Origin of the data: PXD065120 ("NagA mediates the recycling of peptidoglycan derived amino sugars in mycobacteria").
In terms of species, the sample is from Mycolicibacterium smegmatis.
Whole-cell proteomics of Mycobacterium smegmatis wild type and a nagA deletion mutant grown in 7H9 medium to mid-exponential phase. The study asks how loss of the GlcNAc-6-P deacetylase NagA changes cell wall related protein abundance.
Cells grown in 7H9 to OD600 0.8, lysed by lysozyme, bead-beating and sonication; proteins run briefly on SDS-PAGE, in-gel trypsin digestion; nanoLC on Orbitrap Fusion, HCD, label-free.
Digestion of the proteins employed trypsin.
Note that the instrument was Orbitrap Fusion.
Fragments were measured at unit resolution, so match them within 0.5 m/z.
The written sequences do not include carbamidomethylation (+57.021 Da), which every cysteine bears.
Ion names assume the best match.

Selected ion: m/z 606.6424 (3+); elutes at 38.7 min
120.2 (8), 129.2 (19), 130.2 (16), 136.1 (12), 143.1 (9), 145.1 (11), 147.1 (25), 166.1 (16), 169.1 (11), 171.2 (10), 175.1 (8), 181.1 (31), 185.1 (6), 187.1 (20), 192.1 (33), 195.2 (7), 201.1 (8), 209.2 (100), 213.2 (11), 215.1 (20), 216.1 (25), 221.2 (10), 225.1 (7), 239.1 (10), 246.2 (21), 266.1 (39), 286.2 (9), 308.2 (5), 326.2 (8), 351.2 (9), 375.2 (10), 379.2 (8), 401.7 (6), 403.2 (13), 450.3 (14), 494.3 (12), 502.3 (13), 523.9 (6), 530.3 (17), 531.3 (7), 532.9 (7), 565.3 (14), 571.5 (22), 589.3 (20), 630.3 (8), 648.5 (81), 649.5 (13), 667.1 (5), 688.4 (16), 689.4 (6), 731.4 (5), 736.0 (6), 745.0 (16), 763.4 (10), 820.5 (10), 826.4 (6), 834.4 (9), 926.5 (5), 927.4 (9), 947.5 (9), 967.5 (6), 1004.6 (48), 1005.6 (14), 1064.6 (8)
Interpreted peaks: 147.1 is y1 | 246.2 is y2 | 630.3 is y6 | 667.1 is y13 2+ | 731.4 is y14 2+ | 215.1 is b2 | 286.2 is b3 | 129.2 is y1-H2O | 826.4 is b9-H2O | 187.1 is a2
Suggested sequence: VDAAEEDGGTDKITAVVK [good, 90%]
Molecular formula: C76H128N20O31; Calculated monoisotopic mass: 1816.9054 Da; Intensity explained: 14%; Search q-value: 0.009; Protein match: 2-isopropylmalate synthase (leuA, I7GGA0); Protein positions: 497-514; Order taken from the database: V1-D2, E6-K12, I13-V16